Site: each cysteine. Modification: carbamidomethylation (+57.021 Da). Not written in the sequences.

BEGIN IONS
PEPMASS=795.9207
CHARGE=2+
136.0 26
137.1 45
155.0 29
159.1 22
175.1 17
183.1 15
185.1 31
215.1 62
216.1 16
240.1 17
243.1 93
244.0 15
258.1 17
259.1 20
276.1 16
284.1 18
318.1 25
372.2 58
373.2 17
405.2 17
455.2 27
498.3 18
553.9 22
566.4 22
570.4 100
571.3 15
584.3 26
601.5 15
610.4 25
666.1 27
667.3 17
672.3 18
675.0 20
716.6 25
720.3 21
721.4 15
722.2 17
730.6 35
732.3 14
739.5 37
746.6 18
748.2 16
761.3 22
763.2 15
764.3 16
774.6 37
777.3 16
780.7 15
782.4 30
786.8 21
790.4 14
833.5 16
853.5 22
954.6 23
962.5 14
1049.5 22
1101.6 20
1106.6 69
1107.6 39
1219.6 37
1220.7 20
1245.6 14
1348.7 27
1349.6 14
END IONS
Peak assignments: y1 +K(+8.01) = 155.0; y2 +Y = 318.1; y3 +H = 455.2; y4 +E = 584.3; y5 +K(+8.01) = 720.3; y6 +L = 833.5; y7 +E = 962.5; y8 +S = 1049.5; y9 +G = 1106.6; y9(2+) = 553.9; y10 +L = 1219.6; y10(2+) = 610.4; y11 +E = 1348.7; y11(2+) = 675.0; y12(2+) +E = 739.5; b2 +IE = 243.1; b3 +E = 372.2; y1-18 = 137.1; y12-18(2+) = 730.6; b8-18 = 853.5; a2 = 215.1; parent-18(2+) = 786.8; immonium Y = 136.0; b3 13C = 373.2; y9 13C = 1107.6; y10 13C = 1220.7; y11 13C = 1349.6
Hits:
#1 IEELGSELK(+8.01)EHYK(+8.01) (99%)
Formula: C58[13C]12H111N13[15N]4O24
Matched intensity: 53%
Protein: DNA polymerase alpha subunit B (POLA2, Q14181)
Organism: Homo sapiens
Order taken from the database: none

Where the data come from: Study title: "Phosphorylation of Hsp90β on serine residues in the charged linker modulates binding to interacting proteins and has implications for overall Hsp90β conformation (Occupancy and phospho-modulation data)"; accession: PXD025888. Sample from Homo sapiens. What were the spectra measured on? Orbitrap Fusion. Fragment m/z values are accurate only to about 0.5.